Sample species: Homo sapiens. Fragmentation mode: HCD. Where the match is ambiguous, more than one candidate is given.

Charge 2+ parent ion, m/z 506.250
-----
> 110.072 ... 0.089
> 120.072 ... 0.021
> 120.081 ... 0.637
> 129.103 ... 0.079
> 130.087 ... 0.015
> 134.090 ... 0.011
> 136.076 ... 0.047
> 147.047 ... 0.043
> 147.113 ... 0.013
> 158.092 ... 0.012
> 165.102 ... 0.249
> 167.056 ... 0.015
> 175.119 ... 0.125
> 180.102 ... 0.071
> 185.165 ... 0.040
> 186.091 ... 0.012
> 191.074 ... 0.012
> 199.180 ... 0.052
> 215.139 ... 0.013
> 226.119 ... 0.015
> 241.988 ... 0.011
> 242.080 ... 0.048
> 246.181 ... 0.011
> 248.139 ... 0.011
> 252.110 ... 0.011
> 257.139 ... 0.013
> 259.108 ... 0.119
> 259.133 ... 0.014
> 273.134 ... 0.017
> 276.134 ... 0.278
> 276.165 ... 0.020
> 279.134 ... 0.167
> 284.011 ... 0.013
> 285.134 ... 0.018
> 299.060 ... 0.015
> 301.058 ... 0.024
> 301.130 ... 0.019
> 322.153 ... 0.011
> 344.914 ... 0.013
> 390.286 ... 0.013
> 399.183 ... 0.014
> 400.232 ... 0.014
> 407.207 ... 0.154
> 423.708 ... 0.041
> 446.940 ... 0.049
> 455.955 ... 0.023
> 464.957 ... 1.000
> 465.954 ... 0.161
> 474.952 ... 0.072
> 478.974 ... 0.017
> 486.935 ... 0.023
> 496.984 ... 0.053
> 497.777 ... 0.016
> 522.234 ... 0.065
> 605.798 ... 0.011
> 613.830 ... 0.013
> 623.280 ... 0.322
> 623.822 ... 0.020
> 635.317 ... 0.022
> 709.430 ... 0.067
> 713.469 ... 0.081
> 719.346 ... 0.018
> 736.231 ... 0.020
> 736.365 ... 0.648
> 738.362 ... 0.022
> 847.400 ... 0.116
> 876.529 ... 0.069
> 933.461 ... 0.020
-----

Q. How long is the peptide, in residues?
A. 8 residues in total.

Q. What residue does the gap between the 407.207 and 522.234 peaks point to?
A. Taking the difference yields 115.027, in agreement with aspartate (D), residue mass 115.027.

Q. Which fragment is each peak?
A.
- 175.119: y1 +R
- 276.165: y2 +T
- 407.207: y3 +M
- 522.234: y4 +D
- 623.280: y5 +T
- 736.365: y6 +I
- 276.134: b2 +FQ
- 158.092: y1-17
- 719.346: y6-17
- 847.400: y7-17
- 423.708: y7-18^2
- 259.108: b2-17
- 248.139: a2
- 215.139: internal-IT
- 120.081: F immonium

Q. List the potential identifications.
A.
1. FQITDMTR: 0.99

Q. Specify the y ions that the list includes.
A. y1, y2, y3, y4, y5 and y6.

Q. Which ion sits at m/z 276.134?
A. m/z 276.134: b2, the first 2 residues (FQ), charge 1+.